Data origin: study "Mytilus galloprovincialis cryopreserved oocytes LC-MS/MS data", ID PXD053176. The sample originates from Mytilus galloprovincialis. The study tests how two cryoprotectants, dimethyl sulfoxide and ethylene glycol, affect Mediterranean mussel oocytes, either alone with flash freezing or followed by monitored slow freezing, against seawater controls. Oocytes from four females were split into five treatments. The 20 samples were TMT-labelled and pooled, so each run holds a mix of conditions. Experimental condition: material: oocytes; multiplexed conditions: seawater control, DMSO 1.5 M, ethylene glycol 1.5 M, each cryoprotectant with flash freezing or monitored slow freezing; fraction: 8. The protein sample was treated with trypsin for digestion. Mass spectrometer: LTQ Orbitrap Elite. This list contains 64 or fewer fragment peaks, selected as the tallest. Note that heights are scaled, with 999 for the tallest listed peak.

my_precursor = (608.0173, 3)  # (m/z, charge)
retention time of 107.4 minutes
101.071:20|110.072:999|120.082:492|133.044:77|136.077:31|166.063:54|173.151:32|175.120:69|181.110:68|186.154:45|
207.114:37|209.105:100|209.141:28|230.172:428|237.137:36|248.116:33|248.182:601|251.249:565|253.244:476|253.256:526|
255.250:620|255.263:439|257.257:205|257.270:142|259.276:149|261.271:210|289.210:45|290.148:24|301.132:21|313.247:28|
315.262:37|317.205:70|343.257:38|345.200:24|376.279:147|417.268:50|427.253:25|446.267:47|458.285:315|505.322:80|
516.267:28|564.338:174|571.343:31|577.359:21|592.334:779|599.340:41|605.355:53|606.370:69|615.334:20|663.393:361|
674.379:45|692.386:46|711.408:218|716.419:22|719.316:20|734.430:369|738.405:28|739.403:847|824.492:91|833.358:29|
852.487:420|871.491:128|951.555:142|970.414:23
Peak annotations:
imm Q	101.07
imm H	110.07
imm F	120.08
internal HA-CO	181.11
internal HA	209.11
internal VH-CO	209.14
cleaved tag	230.17
internal VH	237.14
a1	289.21
b1	317.21
y1	376.28
a2	417.27
b2-H2O	427.25
y2	505.32
a3	564.34
b3	592.33
y3	606.37
y4	663.39
a4	711.41
y5-H2O	716.42
y5	734.43
b4	739.40
a5	824.49
b5	852.49
y6	871.49
b6	951.56
Plausible peptides:
1. (tmt)-SQFFIVHAGTEK(tmt) | 99%
Modified residues: a TMT 6/10/11-plex tag on the N-terminus and a TMT 6/10/11-plex tag on K12 | Theoretical neutral mass: 1821.0191 Da | Precursor error: +6.0 ppm | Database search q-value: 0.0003 | Protein: Vitellogenin domain-containing protein (MGAL_10B068583, A0A8B6DJL7) | Location: 777-788 | Observed mass: 1821.030 Da | Order taken from the database: Q2-F3